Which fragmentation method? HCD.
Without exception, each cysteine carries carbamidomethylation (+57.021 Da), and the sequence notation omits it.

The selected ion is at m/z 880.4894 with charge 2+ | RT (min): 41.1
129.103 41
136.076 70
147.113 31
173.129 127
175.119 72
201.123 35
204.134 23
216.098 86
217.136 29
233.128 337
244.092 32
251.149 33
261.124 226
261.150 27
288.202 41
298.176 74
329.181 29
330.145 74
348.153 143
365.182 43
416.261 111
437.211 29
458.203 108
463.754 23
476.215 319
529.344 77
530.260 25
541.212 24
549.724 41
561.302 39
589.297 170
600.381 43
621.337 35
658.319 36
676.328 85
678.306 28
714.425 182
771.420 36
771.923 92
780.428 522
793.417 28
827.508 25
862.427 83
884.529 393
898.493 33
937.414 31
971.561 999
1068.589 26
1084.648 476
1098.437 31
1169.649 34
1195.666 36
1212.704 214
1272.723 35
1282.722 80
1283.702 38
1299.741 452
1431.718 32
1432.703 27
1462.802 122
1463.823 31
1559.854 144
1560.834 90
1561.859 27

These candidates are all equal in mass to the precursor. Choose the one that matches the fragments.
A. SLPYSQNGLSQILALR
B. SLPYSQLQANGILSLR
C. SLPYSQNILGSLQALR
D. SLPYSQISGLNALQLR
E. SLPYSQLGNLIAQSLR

Answer: D, SLPYSQISGLNALQLR. b and y ions matched to peaks: 11 for A, 12 for B, 12 for C, 18 for D and 12 for E.

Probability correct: 0.99
Peaks accounted for: [(136.08, "immonium Y"), (173.13, "a2"), (175.12, "y1"), (201.12, "b2"), (216.10, "internal SQ"), (233.13, "internal PY-CO"), (261.12, "internal PY"), (288.20, "y2"), (298.18, "b3"), (329.18, "internal SQI"), (330.15, "internal PYS-H2O"), (348.15, "internal PYS"), (416.26, "y3"), (476.22, "internal PYSQ"), (529.34, "y4"), (530.26, "b5-H2O"), (589.30, "internal PYSQI"), (600.38, "y5"), (658.32, "b6-H2O"), (676.33, "b6"), (714.43, "y6"), (771.42, "y14-H2O++"), (771.92, "y14-NH3++"), (780.43, "y14++"), (827.51, "y7"), (884.53, "y8"), (971.56, "y9"), (1084.65, "y10"), (1195.67, "y11-NH3"), (1212.70, "y11"), (1299.74, "y12"), (1462.80, "y13"), (1559.85, "y14")]